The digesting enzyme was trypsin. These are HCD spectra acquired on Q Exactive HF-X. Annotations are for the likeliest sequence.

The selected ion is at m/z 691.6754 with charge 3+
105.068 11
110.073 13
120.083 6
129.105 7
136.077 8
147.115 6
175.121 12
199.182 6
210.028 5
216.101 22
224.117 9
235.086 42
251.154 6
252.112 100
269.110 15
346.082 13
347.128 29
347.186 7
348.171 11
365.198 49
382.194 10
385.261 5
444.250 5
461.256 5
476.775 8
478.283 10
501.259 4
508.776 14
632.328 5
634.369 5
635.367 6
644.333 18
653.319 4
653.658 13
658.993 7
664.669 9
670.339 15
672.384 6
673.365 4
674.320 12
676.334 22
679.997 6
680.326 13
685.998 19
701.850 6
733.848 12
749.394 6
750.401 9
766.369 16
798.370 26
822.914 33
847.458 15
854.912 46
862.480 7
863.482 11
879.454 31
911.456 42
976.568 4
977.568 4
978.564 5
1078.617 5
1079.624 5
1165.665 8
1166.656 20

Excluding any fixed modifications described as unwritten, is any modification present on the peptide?
Yes. Reportable: oxidation on M12.

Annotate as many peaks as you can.
- y1 +R, 175.121
- y3 +PL, 385.261
- y8^2, 444.250
- y9^2 +E, 508.776
- y12^2 +GYD, 676.334
- y13^2 +D, 733.848
- y14^2 +E, 798.370
- y15^2 +I, 854.912
- y16^2 +L, 911.456
- y17^3 +H, 653.658
- b2 +NH, 252.112
- b3 +L, 365.198
- b4 +I, 478.283
- y9-CH4SO^2, 476.775
- y12-CH4SO^2, 644.333
- y13-CH4SO^2, 701.850
- y14-CH4SO^2, 766.369
- y15-CH4SO^2, 822.914
- y16-CH4SO^2, 879.454
- b2-NH3, 235.086
- b3-H2O, 347.186
- b3-NH3, 348.171
- b4-NH3, 461.256
- a2, 224.117
- precursor-CH4SO^3, 670.339
- precursor-NH3^3, 685.998
- int. HL, 251.154
- H immonium, 110.073
- Y immonium, 136.077

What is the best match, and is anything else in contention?
#1 NHLIEDGYDEAM[Oxidation]GARPLR - 99%